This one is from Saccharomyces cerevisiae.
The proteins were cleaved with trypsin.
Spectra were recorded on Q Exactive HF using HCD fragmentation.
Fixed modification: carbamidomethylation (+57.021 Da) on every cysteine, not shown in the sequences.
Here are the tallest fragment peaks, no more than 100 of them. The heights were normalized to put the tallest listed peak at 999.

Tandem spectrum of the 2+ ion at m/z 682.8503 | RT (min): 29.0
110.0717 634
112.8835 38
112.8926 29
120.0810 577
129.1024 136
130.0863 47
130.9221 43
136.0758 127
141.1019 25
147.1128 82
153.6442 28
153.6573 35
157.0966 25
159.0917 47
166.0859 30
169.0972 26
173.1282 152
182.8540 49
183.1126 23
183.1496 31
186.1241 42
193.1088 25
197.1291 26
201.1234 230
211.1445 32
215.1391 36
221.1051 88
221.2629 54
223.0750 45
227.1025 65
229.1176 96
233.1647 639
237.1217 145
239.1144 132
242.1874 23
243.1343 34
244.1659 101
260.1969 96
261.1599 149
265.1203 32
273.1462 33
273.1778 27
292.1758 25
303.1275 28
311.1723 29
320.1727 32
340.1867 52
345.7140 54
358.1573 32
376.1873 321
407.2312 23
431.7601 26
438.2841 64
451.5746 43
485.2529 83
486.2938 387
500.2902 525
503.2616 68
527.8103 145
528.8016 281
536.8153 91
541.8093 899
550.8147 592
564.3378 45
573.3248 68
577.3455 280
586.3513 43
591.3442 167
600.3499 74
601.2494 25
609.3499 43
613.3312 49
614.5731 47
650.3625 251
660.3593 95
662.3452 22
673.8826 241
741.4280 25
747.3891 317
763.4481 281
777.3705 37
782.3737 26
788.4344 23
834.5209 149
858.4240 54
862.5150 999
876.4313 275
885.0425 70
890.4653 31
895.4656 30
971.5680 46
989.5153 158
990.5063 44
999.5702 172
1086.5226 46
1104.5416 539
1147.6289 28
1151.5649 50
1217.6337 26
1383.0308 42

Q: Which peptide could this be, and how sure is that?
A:
* FIDLESSSPELK | 0.99

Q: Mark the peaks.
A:
ion	m/z
y1	147.1128
y2	260.1969
y4	486.2938
y5	573.3248
y6	660.3593
y7	747.3891
y8	876.4313
y9	989.5153
y10	1104.5416
y11	1217.6337
b2	261.1599
b3	376.1873
y1-H2O	129.1024
y1-NH3	130.0863
y2-H2O	242.1874
y8-H2O	858.4240
y10-H2O	1086.5226
a2	233.1647
int PEL	340.1867
F immonium	120.0810

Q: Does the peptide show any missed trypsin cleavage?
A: It has none.

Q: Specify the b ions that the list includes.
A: b2 and b3.

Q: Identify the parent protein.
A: Small ribosomal subunit protein eS7B (RPS7B, P48164), residues 24 to 35.

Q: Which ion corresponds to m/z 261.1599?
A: For m/z 261.1599, the assignment is b2: the first 2 residues (FI), charge 1+.